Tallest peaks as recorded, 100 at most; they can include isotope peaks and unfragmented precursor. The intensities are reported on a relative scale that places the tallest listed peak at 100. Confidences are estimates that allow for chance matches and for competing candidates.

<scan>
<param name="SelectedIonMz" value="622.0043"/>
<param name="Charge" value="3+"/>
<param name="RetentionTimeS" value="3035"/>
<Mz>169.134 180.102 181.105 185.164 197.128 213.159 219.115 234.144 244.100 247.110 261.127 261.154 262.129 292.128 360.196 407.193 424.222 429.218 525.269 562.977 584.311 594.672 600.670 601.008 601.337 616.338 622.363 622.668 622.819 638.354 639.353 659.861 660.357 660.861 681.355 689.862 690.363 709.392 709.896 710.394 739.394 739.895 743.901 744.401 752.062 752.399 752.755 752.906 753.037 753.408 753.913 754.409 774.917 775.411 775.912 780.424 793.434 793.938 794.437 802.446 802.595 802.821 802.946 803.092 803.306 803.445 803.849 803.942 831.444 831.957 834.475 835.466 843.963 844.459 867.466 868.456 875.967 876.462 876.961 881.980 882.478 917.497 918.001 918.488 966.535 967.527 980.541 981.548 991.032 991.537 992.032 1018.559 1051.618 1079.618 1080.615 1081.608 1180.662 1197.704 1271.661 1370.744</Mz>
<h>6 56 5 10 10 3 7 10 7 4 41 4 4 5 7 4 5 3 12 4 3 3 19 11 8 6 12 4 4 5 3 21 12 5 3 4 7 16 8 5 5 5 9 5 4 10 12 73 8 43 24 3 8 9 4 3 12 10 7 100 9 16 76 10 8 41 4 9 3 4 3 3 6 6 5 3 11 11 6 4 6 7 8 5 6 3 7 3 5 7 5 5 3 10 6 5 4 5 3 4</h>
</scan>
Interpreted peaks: internal VI-CO 185.164 | b2-CH4SO 197.128 | internal VI 213.159 | internal M(+15.99)V-CO 219.115 | y2 234.144 | internal M(+15.99)V 247.110 | b2 261.127 | b2 iso1 262.129 | internal TW(+3.99) 292.128 | b3 360.196 | y3-NH3 407.193 | y3 424.222 | b4-H2O 429.218 | y4 525.269 | y16^3+ 584.311 | prec-CH4SO^3+ 600.670 | prec-CH4SO^3+ iso1 601.008 | internal PVITW(+3.99) 601.337 | y11^2+ 616.338 | y5 638.354 | y5 iso1 639.353 | y12^2+ 659.861 | b7 690.363 | y13^2+ 709.392 | y13^2+ iso1 709.896 | y13^2+ iso2 710.394 | y14-H2O^2+ 743.901 | y14-H2O^2+ iso1 744.401 | y14^2+ 752.906 | y14^2+ iso1 753.408 | y14^2+ iso2 753.913 | y14^2+ iso3 754.409 | y15-H2O^2+ 793.434 | y15-H2O^2+ iso1 793.938 | y15-H2O^2+ iso2 794.437 | y15^2+ 802.446 | y15^2+ iso1 802.946 | y15^2+ iso2 803.445 | y15^2+ iso3 803.942 | y7 834.475 | y16-CH4SO^2+ 843.963 | y16-CH4SO^2+ iso1 844.459 | y16-NH3^2+ 867.466 | y16^2+ 875.967 | y16^2+ iso1 876.462 | y16^2+ iso2 876.961 | b10-CH4SO 966.535 | y9 1018.559
Candidates, best first: {"LM(+15.99)VSVSGRPSPVITW(+3.99)SK": 0.90}
Mass error: -0.7 ppm; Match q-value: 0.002; Protein: Titin (Ttn, A2ASS6); Residues: 31255-31271; Species: Mus musculus; Residues the ladder does not order: P9-S10, P11-V12, S16-K17

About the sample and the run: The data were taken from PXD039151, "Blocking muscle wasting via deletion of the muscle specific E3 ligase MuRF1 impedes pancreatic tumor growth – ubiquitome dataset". The sample was obtained from Mus musculus. For digestion, trypsin was used. The instrument was Orbitrap Fusion Lumos, and the fragmentation method was HCD.